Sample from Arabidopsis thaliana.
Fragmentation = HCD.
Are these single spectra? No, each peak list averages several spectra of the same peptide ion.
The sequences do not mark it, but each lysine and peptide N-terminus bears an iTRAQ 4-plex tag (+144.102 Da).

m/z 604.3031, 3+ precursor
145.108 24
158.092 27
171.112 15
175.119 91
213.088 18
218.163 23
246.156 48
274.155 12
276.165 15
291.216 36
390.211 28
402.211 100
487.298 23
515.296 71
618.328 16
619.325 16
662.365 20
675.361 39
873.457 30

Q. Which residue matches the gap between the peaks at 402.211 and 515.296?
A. It works out to 113.085, which fits leucine or isoleucine (L/I) (residue mass 113.084).

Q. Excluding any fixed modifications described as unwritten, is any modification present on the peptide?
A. Yes, the peptide has oxidation on M6.

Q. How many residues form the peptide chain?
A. Length: 15 residues.

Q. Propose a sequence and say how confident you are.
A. EQIFEM[+15.9949]PTGGAAIMR (0.99)

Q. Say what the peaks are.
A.
175.119	y1
675.361	y7
873.457	y9
274.155	b1
402.211	b2
515.296	b3
662.365	b4
158.092	y1-NH3
246.156	a1
487.298	a3
145.108	intact tag

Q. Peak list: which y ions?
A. y1, y7 and y9.

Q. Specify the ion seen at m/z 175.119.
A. At m/z 175.119: y1, corresponding to the last residue (R), charge 1+.